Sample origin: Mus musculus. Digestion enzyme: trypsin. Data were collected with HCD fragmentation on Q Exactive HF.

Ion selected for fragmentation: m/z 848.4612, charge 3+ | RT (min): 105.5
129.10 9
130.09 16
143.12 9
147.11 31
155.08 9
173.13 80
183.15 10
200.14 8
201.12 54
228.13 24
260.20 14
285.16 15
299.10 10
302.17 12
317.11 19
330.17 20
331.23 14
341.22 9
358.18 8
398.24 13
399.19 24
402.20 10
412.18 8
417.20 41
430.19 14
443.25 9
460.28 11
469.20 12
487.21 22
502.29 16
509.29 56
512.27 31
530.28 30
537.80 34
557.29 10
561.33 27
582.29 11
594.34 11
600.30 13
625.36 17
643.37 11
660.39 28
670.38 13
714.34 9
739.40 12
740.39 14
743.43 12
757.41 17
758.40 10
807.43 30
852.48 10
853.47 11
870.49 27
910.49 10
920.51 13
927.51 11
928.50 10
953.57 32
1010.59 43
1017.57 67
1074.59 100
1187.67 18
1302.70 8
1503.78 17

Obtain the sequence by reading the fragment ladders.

The uncharged mass of the precursor at m/z 848.4612 (3+) is 2542.362 Da.

y series from the C-terminal end, starting value H2O + H+ (19.018):
y1 147.11: +128.09 = K
y2 260.20: +113.09 = L/I
y3 331.23: +71.03 = A
y4 460.28: +129.05 = E
y5 561.33: +101.05 = T
y6 660.39: +99.06 = V
y7 807.43: +147.04 = M(+15.99)
y8 920.51: +113.08 = L/I
y9 1017.57: +97.06 = P
y10 1074.59: +57.02 = G
y11 1187.67: +113.08 = L/I
y12 1302.70: +115.03 = D
y? 1503.78: +201.08 = a gap that may be N + S (this step gives no order)
The gap from the last y ion to the whole peptide (MH+) is 1039.59, which corresponds to a gap, left open

In the b series, reading runs from the N-terminus and begins at a proton (1.007):
b2 201.12: +200.11 = a gap that may be L/I + S, or T + V (this step gives no order)
b3 302.17: +101.05 = T
b4 417.20: +115.03 = D
b5 530.28: +113.08 = L/I
b6 643.37: +113.09 = L/I
b7 757.41: +114.04 = N
b8 870.49: +113.08 = L/I
b9 927.51: +57.02 = G

Between the cleavages of b 927.51 and y 1503.78, by the precursor mass: 113.09 = L/I

Partial sequence: <gap 200.11>TDLLNLGL<gap 201.08>DLGPLM[+15.9949]VTEALK. Any L could be I.

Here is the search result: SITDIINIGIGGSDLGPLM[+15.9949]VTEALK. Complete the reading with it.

SI weighs 200.116, for the gap of 200.11.
GGS weighs 201.075, for the gap of 201.08.
The whole peptide comes to 2542.356 Da, against 2542.362 measured.

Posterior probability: 0.99
Peak labels:
y1-H2O 129.10
y1-NH3 130.09
y1 147.11
int(GP) 155.08
a2 173.13
int(IN-CO) 200.14
b2 201.12
int(IN) 228.13
y2 260.20
int(NIG) 285.16
b3 302.17
int(GGSD) 317.11
int(ITD) 330.17
y3 331.23
int(IIN) 341.22
int(PLM[+15.9949]) 358.18
int(INIG) 398.24
b4-H2O 399.19
b4 417.20
y4-NH3 443.25
y4 460.28
a5 502.29
y9^2+ 509.29
b5-H2O 512.27
b5 530.28
y10^2+ 537.80
y5 561.33
y11^2+ 594.34
b6-H2O 625.36
b6 643.37
y6 660.39
b7-H2O 739.40
b7-NH3 740.39
y7-CH4SO 743.43
b7 757.41
y7 807.43
b8-H2O 852.48
b8-NH3 853.47
b8 870.49
b9-NH3 910.49
y8 920.51
b9 927.51
y9-CH4SO 953.57
y10-CH4SO 1010.59
y9 1017.57
y10 1074.59
y11 1187.67
y12 1302.70
y15 1503.78